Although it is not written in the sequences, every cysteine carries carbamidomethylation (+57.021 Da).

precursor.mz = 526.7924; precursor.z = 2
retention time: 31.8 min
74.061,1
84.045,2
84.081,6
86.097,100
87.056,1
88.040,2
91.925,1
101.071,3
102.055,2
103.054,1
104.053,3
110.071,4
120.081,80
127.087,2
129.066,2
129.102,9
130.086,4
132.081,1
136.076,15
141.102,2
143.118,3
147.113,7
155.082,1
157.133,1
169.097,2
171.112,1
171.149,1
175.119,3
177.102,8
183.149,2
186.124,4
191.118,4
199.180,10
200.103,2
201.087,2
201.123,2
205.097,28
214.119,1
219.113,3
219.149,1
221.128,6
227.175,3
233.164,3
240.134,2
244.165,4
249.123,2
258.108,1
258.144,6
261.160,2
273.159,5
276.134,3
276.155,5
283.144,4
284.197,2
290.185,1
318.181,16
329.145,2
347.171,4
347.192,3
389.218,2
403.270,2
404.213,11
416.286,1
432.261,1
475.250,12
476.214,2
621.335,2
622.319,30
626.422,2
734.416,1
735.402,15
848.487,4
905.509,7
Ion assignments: 84.081 is imm K-NH3, 86.097 is imm L/I, 101.071 is int AG-CO, 120.081 is imm F, 129.066 is int AG, 129.102 is y(1)-H2O+, 130.086 is y(1)-NH3+, 143.118 is int GL-CO, 147.113 is y(1)+, 171.112 is int GL, 177.102 is a(2)+, 191.118 is int FA-CO, 199.180 is int LI-CO, 200.103 is int AGA, 201.087 is int AQ(+0.98), 205.097 is b(2)+, 219.113 is int FA, 227.175 is int LI, 233.164 is int IF-CO, 258.108 is int GAQ(+0.98), 258.144 is y(2)-H2O+, 261.160 is int IF, 276.134 is int FAG, 276.155 is y(2)+, 284.197 is int GLI, 290.185 is a(3)+, 318.181 is b(3)+, 329.145 is int AGAQ(+0.98), 347.171 is int FAGA, 347.192 is y(3)+, 389.218 is int IFAG, 404.213 is y(4)+, 475.250 is y(5)+, 622.319 is y(6)+, 735.402 is y(7)+, 848.487 is y(8)+, 905.509 is y(9)+
Call: FGLIFAGAQ(+0.98)K
ID confidence: confident, 99%
Intensity explained: 82%
Backbone bonds with an ion: 9 of 9
From protein: Phosphoserine aminotransferase (serC, L7VLZ4)
Location: 186-195
Neutral mass: 1051.570 Da
Stretches of unproven order: none

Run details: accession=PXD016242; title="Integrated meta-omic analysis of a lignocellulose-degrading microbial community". Recorded for this sample: organism: SEM1b microbial consortium (Ruminiclostridium thermocellum, Coprothermobacter proteolyticus, Methanothermobacter thermautotrophicus and others); material: cells from culture; medium: spruce cellulose medium; time: 13 h. Cleaved with trypsin. Spectra from Q Exactive, fragmentation method HCD.